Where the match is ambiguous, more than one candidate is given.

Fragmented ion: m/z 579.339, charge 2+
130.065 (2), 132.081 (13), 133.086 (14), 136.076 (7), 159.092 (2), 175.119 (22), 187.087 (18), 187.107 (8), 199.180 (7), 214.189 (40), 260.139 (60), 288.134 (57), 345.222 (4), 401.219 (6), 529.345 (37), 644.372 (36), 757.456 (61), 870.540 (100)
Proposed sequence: TWLLDALVAR (very high)
PTMs: none
Molecular formula: C54H88N14O14
Bonds covered: 6 of 9
Observed mass: 1156.663 Da
Stretches of unproven order: T1-W2, A6-L7, V8-A9
Identified fragments:
m/z 870.540: y8
m/z 757.456: y7
m/z 260.139: a2
m/z 288.134: b2
m/z 529.345: y5
m/z 644.372: y6
m/z 175.119: y1
m/z 401.219: b3
m/z 345.222: y3
m/z 159.092: Imm-W

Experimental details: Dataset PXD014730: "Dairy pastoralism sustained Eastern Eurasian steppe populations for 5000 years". Experimental condition: organism: Homo sapiens (ancient); material: dental calculus; extract: demineralized, SP3 protein extraction. The peptides result from digestion with trypsin. Instrument | Q Exactive.